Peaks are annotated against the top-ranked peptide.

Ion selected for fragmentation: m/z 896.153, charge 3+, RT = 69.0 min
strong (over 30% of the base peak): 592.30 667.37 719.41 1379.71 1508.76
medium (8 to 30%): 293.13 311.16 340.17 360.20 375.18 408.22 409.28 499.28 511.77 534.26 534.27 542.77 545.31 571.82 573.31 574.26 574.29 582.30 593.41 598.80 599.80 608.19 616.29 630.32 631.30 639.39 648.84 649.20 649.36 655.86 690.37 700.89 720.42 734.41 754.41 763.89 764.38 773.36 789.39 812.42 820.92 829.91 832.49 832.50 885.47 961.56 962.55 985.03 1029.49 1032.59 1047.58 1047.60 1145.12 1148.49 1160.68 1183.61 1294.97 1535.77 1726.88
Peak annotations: 408.22 = y3, 649.36 = b7-H2O, 667.37 = b7, 719.41 = y6, 754.41 = b8, 832.49 = y7, 1047.58 = y9, 1145.12 = y21++, 1160.68 = y10, 1183.61 = b12, 1379.71 = b14-H2O, 1508.76 = b15-H2O, 1726.88 = b17
Top hit: SPVNGIVSNSEVLTEISQLPTLFNK
Confidence: probable
Elemental formula: C119H196N30O40; Backbone bonds with an ion: 10 of 24; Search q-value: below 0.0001; Residues the ladder does not order: S1-N4, G5-V7, N9-V12, L13-E15, P20-L22, F23-K25

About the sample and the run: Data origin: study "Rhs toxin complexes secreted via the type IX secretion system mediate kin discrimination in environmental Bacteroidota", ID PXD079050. The sample was taken from Chryseobacterium nematophagum. Proteins were proteolysed with trypsin. Spectra from timsTOF HT.